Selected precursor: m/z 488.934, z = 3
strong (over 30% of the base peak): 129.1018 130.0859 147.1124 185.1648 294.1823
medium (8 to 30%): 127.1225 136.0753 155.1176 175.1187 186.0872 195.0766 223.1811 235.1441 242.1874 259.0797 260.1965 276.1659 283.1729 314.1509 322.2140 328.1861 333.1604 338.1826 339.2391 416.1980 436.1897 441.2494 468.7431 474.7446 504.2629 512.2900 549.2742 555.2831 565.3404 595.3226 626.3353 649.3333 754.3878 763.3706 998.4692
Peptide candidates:
- [Delta:H(2)C(2)]-KIAKDEGANAFFK | 90%
Theoretical neutral mass: 1463.7773 Da | Bonds covered: 9 of 12 | Source protein: ADP/ATP translocase 1 (Slc25a4, P48962) | Position in protein: 260-272 | Neutral mass: 1463.780 Da | Order not shown by the fragments: I2-A3, D5-E6, G7-A8
Peaks accounted for:
m/z 127.1225: a1
m/z 129.1018: y1-H2O
m/z 130.0859: y1-NH3
m/z 147.1124: y1
m/z 155.1176: b1
m/z 186.0872: AN internal
m/z 283.1729: b5-NH3++
m/z 294.1823: y2
m/z 322.2140: b3-NH3
m/z 339.2391: b3
m/z 441.2494: y3
m/z 468.7431: b9-NH3++
m/z 504.2629: b10-NH3++
m/z 512.2900: y4
m/z 565.3404: b5-NH3
m/z 626.3353: y5
m/z 754.3878: y7
m/z 998.4692: y9

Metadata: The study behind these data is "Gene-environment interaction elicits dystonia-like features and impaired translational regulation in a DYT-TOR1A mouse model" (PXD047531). Biological source: Mus musculus. The sample: material: cerebral cortex; treatment: naive (no nerve injury); fraction: 5. Protease for the digest: trypsin. Acquired on Orbitrap Fusion with HCD.